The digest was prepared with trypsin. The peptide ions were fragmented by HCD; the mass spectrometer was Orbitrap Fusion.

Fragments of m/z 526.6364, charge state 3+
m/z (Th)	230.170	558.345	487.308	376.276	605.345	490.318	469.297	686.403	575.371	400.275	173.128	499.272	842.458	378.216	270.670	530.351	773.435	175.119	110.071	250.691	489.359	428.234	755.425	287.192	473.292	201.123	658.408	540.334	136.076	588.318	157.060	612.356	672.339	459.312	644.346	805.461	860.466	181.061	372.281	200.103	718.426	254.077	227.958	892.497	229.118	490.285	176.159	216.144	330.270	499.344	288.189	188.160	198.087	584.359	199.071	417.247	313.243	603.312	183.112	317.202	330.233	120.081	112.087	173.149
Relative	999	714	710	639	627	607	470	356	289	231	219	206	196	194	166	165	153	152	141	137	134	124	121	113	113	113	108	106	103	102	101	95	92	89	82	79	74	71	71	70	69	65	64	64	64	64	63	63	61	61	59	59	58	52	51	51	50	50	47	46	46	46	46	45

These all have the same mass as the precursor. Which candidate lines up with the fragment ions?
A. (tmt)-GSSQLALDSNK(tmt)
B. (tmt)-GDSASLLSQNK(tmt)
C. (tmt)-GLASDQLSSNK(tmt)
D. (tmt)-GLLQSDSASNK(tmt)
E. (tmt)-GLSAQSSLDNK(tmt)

Candidate E. b and y ions matched in the spectrum: 5 for A, 3 for B, 5 for C, 4 for D and 13 for E.

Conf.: high, 99%
Ion assignments:
  376.276 y1
  490.318 y2
  605.345 y3
  718.426 y4
  805.461 y5
  892.497 y6
  287.192 b1
  400.275 b2
  487.308 b3
  558.345 b4
  686.403 b5
  773.435 b6
  860.466 b7
  473.292 y2-NH3
  588.318 y3-NH3
  469.297 b3-H2O
  540.334 b4-H2O
  755.425 b6-H2O
  842.458 b7-H2O
  372.281 a2
  459.312 a3
  530.351 a4
  658.408 a5
  173.128 int(LS-CO)
  183.112 int(LS-H2O)
  200.103 int(AQ)
  201.123 int(LS)
  229.118 int(LD)
  230.170 whole tag